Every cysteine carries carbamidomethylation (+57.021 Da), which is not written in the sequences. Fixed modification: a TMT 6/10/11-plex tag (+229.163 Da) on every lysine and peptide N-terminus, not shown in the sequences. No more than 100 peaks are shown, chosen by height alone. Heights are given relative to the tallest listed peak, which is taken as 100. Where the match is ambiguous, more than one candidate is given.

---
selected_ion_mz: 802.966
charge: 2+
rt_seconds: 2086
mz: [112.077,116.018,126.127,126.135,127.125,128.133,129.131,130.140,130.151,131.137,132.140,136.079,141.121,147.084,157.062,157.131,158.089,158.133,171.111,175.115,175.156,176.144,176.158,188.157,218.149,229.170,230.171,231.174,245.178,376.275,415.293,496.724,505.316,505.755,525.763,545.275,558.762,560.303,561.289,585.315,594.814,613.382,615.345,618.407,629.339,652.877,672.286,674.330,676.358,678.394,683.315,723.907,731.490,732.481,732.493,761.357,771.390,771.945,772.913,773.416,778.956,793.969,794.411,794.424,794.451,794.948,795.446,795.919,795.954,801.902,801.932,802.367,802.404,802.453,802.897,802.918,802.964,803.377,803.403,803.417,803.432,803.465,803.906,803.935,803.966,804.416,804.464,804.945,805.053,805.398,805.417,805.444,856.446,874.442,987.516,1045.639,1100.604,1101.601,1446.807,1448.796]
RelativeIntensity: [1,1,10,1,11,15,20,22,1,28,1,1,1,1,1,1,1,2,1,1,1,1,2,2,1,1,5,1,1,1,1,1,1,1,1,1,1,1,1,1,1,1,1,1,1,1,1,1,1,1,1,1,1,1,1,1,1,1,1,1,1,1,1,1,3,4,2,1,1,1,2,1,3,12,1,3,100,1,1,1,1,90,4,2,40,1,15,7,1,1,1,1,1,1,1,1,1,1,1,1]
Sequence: NSENSLILEK (confidence 99%)
Elemental formula: C64[13C]8H123N15[15N]2O23
Intensity explained: 51%
Backbone bonds with an ion: 7 of 9
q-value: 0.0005
From protein: Epimerase domain-containing protein (HaLaN_12277, A0A699ZE31)
Protein positions: 189-198
Fragment assignments:
ion	m/z
precursor 2+	802.964
reporter	131.137
reporter	130.140
reporter	129.131
reporter	128.133
reporter	127.125
reporter	126.127
cleaved tag	230.171
precursor-NH3 2+ isotope	794.948
precursor-NH3 2+	794.451
precursor-NH3 2+ 2nd isotope	795.446
reporter isotope	132.140
y2	505.316
y3	618.407
cleaved tag isotope	231.174
b7	987.516
b4	674.330
precursor-H2O 2+	793.969
y4	731.490
y1	376.275
y7	1045.639
b5	761.357
b6	874.442
b8	1100.604
b8 isotope	1101.601
y4 isotope	732.493
b6-H2O	856.446
reporter	126.135
precursor-NH3 2+ 3rd isotope	795.954

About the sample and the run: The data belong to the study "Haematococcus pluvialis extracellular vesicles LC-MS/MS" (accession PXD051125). The study profiles the proteins of extracellular vesicles isolated from the culture medium of the microalga Haematococcus pluvialis at three growth stages (green vegetative motile, green nonmotile, red nonmotile cyst), grown under high light and sodium acetate stress. Two biological replicates per stage were TMT-labelled, pooled, and fractionated by HPLC before LC-MS/MS. Experimental condition: organism: Haematococcus pluvialis; material: extracellular vesicles from culture medium; treatment: high light (350 µmol/m2/s) and sodium acetate (45 mM) stress; extract: exosome protein extraction kit, tryptic peptides; method: TMT labelling, HPLC fractionation, LC-MS/MS. Cleavage enzyme: trypsin.